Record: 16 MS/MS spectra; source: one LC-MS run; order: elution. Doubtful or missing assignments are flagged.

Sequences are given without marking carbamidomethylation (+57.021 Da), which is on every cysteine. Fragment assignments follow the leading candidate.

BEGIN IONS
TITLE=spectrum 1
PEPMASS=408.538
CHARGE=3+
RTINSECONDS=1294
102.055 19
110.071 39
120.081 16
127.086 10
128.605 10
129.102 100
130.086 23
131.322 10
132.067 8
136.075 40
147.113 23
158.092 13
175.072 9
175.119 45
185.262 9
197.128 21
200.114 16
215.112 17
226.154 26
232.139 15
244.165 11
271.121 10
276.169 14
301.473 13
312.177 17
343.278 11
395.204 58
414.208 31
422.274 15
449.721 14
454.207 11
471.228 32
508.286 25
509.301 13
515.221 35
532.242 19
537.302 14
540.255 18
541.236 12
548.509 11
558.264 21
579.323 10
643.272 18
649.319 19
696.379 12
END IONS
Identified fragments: y3 (395.204), y1 (175.119), immonium Y (136.075), b5 (515.221), b8(2+) (414.208), y4 (508.286), immonium E (102.055), b6 (643.272), y2-NH3 (215.112), y2 (232.139), y1-NH3 (158.092), y5 (579.323)
Hits:
1) GGREDQALYGR via the M+2 peak (99%)
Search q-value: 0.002
Protein match: 2'-deoxynucleoside 5'-phosphate N-hydrolase 1 (DNPH1, A0A8D2AIZ3)
Neutral mass: 1222.592 Da (M+2 peak)

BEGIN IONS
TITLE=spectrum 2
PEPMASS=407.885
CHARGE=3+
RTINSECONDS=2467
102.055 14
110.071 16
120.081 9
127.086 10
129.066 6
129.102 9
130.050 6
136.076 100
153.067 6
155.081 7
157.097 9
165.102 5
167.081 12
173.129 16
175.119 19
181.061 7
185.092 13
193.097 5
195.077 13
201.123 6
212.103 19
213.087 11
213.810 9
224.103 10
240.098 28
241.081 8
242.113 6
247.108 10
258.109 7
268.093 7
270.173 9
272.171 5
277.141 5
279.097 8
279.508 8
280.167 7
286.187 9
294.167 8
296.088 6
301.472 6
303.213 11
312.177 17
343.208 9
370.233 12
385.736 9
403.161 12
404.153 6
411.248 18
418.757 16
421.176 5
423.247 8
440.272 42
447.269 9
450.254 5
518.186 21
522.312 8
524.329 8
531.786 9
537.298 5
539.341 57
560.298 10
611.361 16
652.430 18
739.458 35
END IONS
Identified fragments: immonium Y (136.076), y1 (175.119), immonium E (102.055), y9(2+) (560.298), y8(2+) (531.786), y6(2+) (385.736), y7(2+) (450.254)
Hits:
1) TGYETRPQLR via the M+1 peak (85%)
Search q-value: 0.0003
Neutral mass: 1220.633 Da (M+1 peak)

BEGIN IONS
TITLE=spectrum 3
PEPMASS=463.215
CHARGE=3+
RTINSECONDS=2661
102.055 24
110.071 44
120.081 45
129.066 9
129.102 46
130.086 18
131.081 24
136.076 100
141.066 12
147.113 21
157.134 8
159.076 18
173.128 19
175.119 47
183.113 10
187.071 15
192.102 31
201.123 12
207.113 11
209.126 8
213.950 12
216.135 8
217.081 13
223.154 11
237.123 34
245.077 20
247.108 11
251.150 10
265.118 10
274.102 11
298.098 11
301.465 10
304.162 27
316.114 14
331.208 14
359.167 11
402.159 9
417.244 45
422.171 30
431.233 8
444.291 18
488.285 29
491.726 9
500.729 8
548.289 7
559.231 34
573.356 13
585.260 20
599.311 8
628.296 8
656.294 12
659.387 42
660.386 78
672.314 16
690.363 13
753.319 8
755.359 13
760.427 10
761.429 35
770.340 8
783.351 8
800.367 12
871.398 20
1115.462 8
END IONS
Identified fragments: y1-H2O (129.102), immonium H (110.071), y4 (559.231), y3 (422.171), immonium E (102.055), y1 (147.113), y7 (871.398), a2 (173.128), y1-NH3 (130.086), y5 (672.314), int. ADE (316.114), b2 (201.123), y6 (800.367), int. SAD (274.102), b2-H2O (183.113), y8-H2O(2+) (491.726), y8(2+) (500.729), y6-NH3 (783.351), y9 (1115.462)
Hits:
1) LSADEAQLHCDK via the M+1 peak (99%)
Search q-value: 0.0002
Protein match: CD93 (CD93, M5DFC0)
Neutral mass: 1386.623 Da (M+1 peak)

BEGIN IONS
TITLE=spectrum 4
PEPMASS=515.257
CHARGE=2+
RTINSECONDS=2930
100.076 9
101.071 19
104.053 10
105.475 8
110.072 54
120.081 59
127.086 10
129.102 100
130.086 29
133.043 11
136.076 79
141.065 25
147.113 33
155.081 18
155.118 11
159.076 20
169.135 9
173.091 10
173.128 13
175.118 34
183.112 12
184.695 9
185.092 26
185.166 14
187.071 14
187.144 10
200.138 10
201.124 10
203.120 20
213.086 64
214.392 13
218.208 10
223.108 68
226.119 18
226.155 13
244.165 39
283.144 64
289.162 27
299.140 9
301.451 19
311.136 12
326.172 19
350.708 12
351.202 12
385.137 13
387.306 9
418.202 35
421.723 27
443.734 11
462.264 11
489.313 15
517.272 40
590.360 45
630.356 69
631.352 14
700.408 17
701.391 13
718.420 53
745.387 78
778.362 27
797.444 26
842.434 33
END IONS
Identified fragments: y6 (745.387), y5 (630.356), y4 (517.272), y3 (418.202), y1 (175.118), y7 (842.434), y2 (289.162), y7(2+) (421.723), a2 (159.076), int. PDL (326.172), b2 (187.071)
Hits:
1) ADPDLVENR via the M+1 peak (99%)
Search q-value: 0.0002
Protein match: Platelet endothelial cell adhesion molecule (PECAM1, Q95242)
Neutral mass: 1028.499 Da (M+1 peak)

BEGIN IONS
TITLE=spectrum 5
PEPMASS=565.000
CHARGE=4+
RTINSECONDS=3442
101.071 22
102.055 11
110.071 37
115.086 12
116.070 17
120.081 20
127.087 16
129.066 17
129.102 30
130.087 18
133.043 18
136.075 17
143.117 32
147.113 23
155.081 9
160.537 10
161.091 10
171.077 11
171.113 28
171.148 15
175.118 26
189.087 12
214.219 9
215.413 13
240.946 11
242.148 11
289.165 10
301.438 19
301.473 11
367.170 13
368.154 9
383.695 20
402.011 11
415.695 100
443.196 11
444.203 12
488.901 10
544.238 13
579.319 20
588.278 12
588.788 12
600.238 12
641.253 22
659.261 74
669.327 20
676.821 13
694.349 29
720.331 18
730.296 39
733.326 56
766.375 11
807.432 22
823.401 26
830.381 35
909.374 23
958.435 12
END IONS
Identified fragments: b5 (659.261), b6 (730.296), y1-H2O (129.102), y5 (694.349), y1 (147.113), y6 (807.432), b5-H2O (641.253), immonium Q (101.071), immonium F (120.081), y4 (579.319), y1-NH3 (130.087), immonium C(cam) (133.043), y11(2+) (720.331), b4 (544.238), y10(2+) (676.821), y9-NH3(2+) (588.278), a1 (102.055)
Hits:
1) EREEDASSCQEQLDEFRK via the M+1 peak (99%)
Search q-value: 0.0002
Neutral mass: 2255.971 Da (M+1 peak)

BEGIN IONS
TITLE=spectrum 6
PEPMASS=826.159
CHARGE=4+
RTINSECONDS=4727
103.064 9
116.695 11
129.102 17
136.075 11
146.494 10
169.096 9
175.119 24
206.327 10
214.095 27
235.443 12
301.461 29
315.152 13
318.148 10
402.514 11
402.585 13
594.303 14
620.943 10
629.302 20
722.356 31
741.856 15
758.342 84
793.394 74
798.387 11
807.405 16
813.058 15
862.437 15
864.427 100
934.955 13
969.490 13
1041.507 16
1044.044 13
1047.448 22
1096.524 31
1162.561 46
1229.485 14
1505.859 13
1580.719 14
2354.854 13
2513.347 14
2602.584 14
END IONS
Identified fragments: y7 (864.427), b7 (758.342), y6 (793.394), b22(2+) (1162.561), y5 (722.356), b10 (1096.524), y1 (175.119), b6 (629.302), b19(2+) (1041.507), b13(2+) (741.856), b23(3+) (813.058), b15(2+) (862.437), y4 (594.303), b6(2+) (315.152), immonium Y (136.075)
Hits:
1) RESGQAEPLQKEELQSGVDAGNIAAQQYQR via the M+1 peak (90%)
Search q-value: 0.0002
Neutral mass: 3300.607 Da (M+1 peak)

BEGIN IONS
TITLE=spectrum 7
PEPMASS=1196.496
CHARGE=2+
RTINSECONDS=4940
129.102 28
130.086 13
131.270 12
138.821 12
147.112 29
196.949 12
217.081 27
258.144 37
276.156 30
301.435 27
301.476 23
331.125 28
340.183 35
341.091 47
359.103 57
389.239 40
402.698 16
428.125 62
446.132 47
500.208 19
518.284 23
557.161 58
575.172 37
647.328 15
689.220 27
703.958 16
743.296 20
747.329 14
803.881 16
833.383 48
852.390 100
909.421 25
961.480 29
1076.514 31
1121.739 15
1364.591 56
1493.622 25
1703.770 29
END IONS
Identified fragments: y14(2+) (852.390), b4-H2O (428.125), b5-H2O (557.161), b3 (359.103), y11 (1364.591), y7 (833.383), b4 (446.132), b3-H2O (341.091), y3 (389.239), y2-H2O (258.144), b5 (575.172), int. PLE (340.183), y9 (1076.514), y2 (276.156), y1 (147.112), y14 (1703.770), y8 (961.480), y1-H2O (129.102), int. SEN (331.125), int. SE (217.081), b6 (689.220), y12 (1493.622), y15(2+) (909.421), y4 (518.284), y13(2+) (803.881), y5 (647.328), y12(2+) (747.329), y1-NH3 (130.086)
Hits:
1) CSQ(-nh3)SENPLECQDKGEEELEK (75%)
Neutral mass: 2390.977 Da

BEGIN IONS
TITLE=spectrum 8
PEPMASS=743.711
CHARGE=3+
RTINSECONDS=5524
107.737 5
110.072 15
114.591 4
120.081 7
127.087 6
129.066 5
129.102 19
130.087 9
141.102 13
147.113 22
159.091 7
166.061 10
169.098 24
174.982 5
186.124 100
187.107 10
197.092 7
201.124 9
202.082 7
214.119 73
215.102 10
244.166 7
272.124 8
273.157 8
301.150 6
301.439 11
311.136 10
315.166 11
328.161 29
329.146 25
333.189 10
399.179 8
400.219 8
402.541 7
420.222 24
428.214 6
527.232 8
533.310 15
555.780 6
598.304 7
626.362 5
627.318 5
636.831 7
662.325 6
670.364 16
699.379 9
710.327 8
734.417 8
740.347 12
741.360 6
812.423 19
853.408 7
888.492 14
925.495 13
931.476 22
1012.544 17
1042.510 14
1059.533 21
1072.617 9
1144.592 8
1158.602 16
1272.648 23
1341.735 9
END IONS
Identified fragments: a3 (186.124), b3 (214.119), b4 (329.146), y1 (147.113), y1-H2O (129.102), y8 (812.423), y10 (1012.544), immonium H (110.072), int. GVSA (315.166), b4-H2O (311.136), y1-NH3 (130.087), int. GVD (272.124), a5 (400.219), int. SGG (202.082), b5 (428.214), a4 (301.150), y6 (626.362)
Hits:
1) GGVDVSGGVSATDISLGEGHVSVK via the M+2 peak (90%)
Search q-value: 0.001
Neutral mass: 2228.111 Da (M+2 peak)

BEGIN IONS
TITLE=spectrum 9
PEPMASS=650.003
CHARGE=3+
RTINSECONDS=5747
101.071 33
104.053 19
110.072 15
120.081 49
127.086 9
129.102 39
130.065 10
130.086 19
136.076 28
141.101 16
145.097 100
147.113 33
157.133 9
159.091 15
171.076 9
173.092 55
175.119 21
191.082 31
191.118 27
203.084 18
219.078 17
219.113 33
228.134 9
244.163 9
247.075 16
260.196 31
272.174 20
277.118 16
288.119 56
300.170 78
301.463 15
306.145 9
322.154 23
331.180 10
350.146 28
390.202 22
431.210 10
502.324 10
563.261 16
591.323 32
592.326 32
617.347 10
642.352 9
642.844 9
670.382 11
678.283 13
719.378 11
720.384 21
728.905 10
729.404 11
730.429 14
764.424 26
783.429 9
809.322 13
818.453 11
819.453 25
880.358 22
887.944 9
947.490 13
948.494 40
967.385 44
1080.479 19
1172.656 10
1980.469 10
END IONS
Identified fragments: a2 (145.097), y5-H2O(2+) (300.170), b3 (288.119), b2 (173.092), y1-H2O (129.102), immonium Q (101.071), y1 (147.113), y2 (260.196), y14(2+) (764.424), y13-NH3(2+) (720.384), y1-NH3 (130.086), immonium M (104.053), y6 (730.429), y13(2+) iso1 (729.404), y10 (1172.656), y13(2+) (728.905), y4 (502.324), y5 (617.347), y11-NH3(2+) (642.352), int. AGV (228.134)
Hits:
1) TADMAGVQNEAKLDEILK via the M+2 peak (99%)
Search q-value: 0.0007
Protein match: Coronin (CORO1C, A0A8D1BY18)
Neutral mass: 1946.987 Da (M+2 peak)

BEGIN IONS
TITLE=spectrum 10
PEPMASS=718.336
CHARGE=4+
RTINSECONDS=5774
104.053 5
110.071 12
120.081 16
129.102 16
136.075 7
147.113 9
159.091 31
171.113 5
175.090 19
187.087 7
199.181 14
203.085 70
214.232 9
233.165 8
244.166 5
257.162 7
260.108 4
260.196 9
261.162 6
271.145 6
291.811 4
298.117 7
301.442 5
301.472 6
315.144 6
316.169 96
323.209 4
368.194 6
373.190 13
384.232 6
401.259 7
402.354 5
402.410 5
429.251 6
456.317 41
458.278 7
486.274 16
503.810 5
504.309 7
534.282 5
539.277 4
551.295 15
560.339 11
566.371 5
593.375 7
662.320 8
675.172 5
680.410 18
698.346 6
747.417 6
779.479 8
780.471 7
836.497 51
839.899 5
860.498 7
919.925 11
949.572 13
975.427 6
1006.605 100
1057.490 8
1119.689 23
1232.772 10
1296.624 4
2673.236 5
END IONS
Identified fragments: immonium W (159.091), y1-H2O (129.102), immonium F (120.081), immonium H (110.071), y15(2+) (919.925), y1 (147.113), y17(2+) (1057.490), y2-H2O (257.162), immonium Y (136.075), y16-NH3(2+) (975.427), immonium M (104.053), y14(2+) (839.899), y4 (539.277)
Hits:
1) ASWQGGGIFQCAVMHEALHNHYTQK (45%)
2) WQRGDLFQCAVMHEALHNHYTQK via the M+1 peak (15%)
Different peptides fit this precursor.
Neutral mass: 2869.315 Da

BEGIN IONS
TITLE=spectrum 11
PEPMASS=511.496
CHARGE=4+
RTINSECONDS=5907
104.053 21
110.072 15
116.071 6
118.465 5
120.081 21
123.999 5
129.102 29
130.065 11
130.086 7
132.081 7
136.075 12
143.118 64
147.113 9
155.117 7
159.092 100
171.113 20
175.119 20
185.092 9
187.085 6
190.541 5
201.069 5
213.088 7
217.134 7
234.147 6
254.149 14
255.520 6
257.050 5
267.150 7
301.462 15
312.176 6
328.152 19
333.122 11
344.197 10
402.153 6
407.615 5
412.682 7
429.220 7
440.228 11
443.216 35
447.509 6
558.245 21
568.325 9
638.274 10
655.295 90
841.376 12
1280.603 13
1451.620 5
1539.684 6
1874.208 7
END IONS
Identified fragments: immonium W (159.092), y5 (655.295), a2 (143.118), y3 (443.216), y4 (558.245), immonium M (104.053), y1 (175.119), b2 (171.113), y5(2+) (328.152), immonium H (110.072), int. PGV (254.149), y10 (1280.603), y6 (841.376), int. PGVW (440.228), int. MNS (333.122), y5-NH3 (638.274), int. PD-CO (185.092), y6-NH3(2+) (412.682), int. PD (213.088), y2 (312.176)
Hits:
1) AVMNSMKPGVWWPDMHR via the M+1 peak (98%)
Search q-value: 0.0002
Neutral mass: 2041.955 Da (M+1 peak)

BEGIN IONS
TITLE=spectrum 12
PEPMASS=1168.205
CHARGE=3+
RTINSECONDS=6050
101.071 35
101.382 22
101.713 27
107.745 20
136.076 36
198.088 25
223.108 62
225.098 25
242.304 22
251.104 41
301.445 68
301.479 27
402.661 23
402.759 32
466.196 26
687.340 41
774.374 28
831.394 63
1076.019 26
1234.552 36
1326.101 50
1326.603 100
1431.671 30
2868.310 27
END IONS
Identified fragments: b25-H2O(2+) (1326.603), y8 (831.394), a2 (223.108), y25(2+) (1326.101), b2 (251.104), y6 (687.340), immonium Y (136.076), immonium Q (101.071), y7 (774.374), b4 (466.196), int. HS (225.098)
Hits:
1) SYQSSSPIPAAGSSYHSPDYALQQFGSPESQAR via the M+2 peak (25%)
2) SYQSSSPIPAAGSSYHSPDYALQ(deam)QFGSPESQAR via the M+1 peak (20%)
3) SYQSSSPIPAAGSSYHSPDYALQQ(deam)FGSPESQAR via the M+1 peak (15%)
Either deamidation, or the instrument picked a heavier isotope.
Neutral mass: 3501.593 Da (M+2 peak)

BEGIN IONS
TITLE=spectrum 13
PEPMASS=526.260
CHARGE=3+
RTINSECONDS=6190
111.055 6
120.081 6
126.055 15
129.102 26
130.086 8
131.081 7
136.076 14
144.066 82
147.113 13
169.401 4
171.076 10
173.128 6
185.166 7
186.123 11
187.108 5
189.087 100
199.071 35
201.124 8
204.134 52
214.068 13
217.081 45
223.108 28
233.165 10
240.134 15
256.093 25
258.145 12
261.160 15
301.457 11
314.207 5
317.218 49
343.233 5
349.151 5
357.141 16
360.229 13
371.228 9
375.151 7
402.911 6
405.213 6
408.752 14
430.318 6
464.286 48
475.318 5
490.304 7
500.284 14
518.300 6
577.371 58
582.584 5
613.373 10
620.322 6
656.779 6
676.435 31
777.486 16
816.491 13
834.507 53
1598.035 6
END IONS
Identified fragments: y2 (204.134), y3 (317.218), y1-H2O (129.102), b3-H2O (240.134), y1 (147.113), b3 (258.145), y2-H2O (186.123), y1-NH3 (130.086), b2 (201.124), a2 (173.128), y2-NH3 (187.108)
Hits:
1) SIGCLEECGRPLGK via the M+1 peak (90%)
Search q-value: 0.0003
Protein match: Tropomyosin alpha-4 chain (TPM1, A0A4X1TXZ3)
Neutral mass: 1575.758 Da (M+1 peak)

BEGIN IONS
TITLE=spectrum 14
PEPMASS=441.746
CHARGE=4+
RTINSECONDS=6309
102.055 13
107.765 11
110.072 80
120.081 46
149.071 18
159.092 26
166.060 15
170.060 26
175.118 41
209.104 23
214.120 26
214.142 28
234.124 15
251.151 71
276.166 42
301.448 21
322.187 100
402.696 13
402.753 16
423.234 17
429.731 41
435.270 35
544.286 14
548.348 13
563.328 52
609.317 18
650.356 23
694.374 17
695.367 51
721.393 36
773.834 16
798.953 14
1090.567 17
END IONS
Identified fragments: b3 (322.187), immonium H (110.072), b2 (251.151), immonium F (120.081), y2 (276.166), y1 (175.118), y7(2+) (429.731), y6 (721.393), b4 (435.270), int. HA (209.104), y5 (650.356), y3 (423.234), b5 (548.348), immonium E (102.055)
Hits:
1) LHALLEDIHANLFTR via the M+1 peak (99%)
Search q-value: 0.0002
Neutral mass: 1762.955 Da (M+1 peak)

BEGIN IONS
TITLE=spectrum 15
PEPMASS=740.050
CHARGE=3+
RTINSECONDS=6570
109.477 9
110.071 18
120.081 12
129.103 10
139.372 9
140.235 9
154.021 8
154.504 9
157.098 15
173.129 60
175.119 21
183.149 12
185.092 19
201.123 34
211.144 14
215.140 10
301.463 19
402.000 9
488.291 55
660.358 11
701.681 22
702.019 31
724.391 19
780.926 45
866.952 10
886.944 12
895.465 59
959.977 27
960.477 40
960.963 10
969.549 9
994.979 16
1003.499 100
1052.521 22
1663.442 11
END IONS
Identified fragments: y18(2+) (1003.499), y16(2+) (895.465), y13(2+) (780.926), y17(2+) iso1 (960.477), y19(3+) iso1 (702.019), y17(2+) (959.977), y19(3+) (701.681), y1 (175.119), y12(2+) (724.391), int. PS (185.092), y18-NH3(2+) (994.979), int. PS-CO (157.098), b2 (211.144), immonium F (120.081), y16-NH3(2+) (886.944), a2 (183.149), y11(2+) (660.358), y15(2+) (866.952)
Hits:
1) IPSEGGDLQSNLVFEEIGRR via the M+2 peak (90%)
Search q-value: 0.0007
Neutral mass: 2217.128 Da (M+2 peak)

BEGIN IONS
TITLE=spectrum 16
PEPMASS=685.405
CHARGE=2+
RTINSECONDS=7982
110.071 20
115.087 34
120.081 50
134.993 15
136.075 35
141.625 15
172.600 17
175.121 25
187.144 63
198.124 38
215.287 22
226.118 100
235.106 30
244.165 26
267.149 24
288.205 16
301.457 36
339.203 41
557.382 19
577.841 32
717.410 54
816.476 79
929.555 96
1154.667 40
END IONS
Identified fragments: int. PQ (226.118), y8 (929.555), y7 (816.476), a2 (187.144), y6 (717.410), int. LPQ (339.203), y10 (1154.667), int. PQ-CO (198.124), y10(2+) (577.841), y1 (175.121), y5 (557.382), y2 (288.205)
Hits:
1) TLPQLVCGLVLR via the M+1 peak (99%)
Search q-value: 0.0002
Protein match: Pulmonary surfactant-associated protein B (SFTPB, P15782)
Neutral mass: 1368.795 Da (M+1 peak)

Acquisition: This one is from Sus scrofa domesticus. Digestion was done with trypsin. Spectra were recorded on Q Exactive HF using HCD fragmentation.